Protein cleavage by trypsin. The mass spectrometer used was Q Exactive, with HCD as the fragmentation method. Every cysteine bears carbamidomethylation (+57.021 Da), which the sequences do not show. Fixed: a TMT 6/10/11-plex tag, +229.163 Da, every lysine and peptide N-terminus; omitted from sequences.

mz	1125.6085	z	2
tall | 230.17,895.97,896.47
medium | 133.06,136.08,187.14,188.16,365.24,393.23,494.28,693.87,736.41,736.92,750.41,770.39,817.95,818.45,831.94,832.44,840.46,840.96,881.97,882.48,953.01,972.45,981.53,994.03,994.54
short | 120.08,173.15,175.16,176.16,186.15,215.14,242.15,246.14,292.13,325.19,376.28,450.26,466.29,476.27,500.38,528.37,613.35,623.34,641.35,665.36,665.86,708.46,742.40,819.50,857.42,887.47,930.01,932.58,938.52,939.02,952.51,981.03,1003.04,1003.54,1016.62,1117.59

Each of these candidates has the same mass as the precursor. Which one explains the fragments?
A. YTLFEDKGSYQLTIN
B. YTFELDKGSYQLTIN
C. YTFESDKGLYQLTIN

C: YTFESDKGLYQLTIN.

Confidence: 99%
Peak identities: 120.08 imm. F, 133.06 y1, 136.08 imm. Y, 187.14 internal-LT-CO, 215.14 internal-LT, 230.17 intact tag, 242.15 internal-QL, 246.14 y2, 292.13 internal-YQ, 365.24 a1, 393.23 b1, 466.29 a2, 476.27 b2-H2O, 494.28 b2, 528.37 internal-KGL, 613.35 a3, 623.34 b3-H2O, 641.35 b3, 665.36 b7 2+, 665.86 b7 2+ iso1, 693.87 b8 2+, 742.40 a4, 750.41 b9 2+, 770.39 b4, 831.94 b10 2+, 832.44 b10 2+ iso1, 857.42 b5, 887.47 b11-NH3 2+, 895.97 b11 2+, 896.47 b11 2+ iso1, 952.51 b12 2+, 953.01 b12 2+ iso1, 972.45 b6, 994.03 b13-H2O 2+, 994.54 b13-H2O 2+ iso1, 1003.04 b13 2+, 1003.54 b13 2+ iso1